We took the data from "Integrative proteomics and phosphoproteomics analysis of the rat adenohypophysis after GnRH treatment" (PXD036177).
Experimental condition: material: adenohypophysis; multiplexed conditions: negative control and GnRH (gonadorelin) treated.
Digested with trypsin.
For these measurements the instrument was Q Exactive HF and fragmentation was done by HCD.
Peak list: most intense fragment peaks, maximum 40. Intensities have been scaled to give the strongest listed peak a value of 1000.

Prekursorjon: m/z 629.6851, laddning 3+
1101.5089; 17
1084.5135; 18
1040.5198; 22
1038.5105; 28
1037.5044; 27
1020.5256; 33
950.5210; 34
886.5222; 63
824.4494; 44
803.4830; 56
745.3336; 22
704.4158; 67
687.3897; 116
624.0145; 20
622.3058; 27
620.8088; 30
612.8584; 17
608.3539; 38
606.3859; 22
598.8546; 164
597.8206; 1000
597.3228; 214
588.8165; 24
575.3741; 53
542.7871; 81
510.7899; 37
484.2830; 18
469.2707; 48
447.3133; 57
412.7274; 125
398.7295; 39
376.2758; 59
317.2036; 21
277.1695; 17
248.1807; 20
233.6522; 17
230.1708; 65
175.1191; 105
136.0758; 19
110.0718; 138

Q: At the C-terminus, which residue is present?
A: Lysine [K].

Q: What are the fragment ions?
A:
110.0718 → imm(H)
230.1708 → intact tag
376.2758 → y1
412.7274 → b5^2+
447.3133 → y2
469.2707 → b6^2+
542.7871 → b7^2+
575.3741 → y3
608.3539 → parent-64^3+
624.0145 → parent-17^3+
687.3897 → b4
704.4158 → y4
803.4830 → y5
824.4494 → b5
886.5222 → y6-64
950.5210 → y6

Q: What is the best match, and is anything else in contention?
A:
1. [TMT6plex]-ETLNHLM[Oxidation]VEQAK[TMT6plex], 99%

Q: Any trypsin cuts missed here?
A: No, none.